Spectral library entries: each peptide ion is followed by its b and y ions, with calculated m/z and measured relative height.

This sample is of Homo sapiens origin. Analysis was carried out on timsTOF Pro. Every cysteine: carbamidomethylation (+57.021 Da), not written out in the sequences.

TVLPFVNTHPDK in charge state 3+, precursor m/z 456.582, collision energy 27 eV
359.193/58% y3
405.709/100% y7(2+)
527.769/46% y9(2+)
597.299/27% y5
711.342/51% y6
810.410/31% y7
957.479/31% y8

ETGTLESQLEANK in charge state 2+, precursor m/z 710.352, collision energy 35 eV
332.193/50% y3
461.235/76% y4
502.251/69% b5
574.320/65% y5
631.293/48% b6
702.378/65% y6
789.410/100% y7
918.453/58% y8
1031.537/42% y9
1132.584/36% y10
1189.606/50% y11

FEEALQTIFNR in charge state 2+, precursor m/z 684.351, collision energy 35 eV
277.118/53% b2
406.161/40% b3
436.230/36% y3
477.198/39% b4
650.362/100% y5
778.421/46% y6
891.505/19% y7
962.542/57% y8
1091.584/24% y9
1220.627/11% y10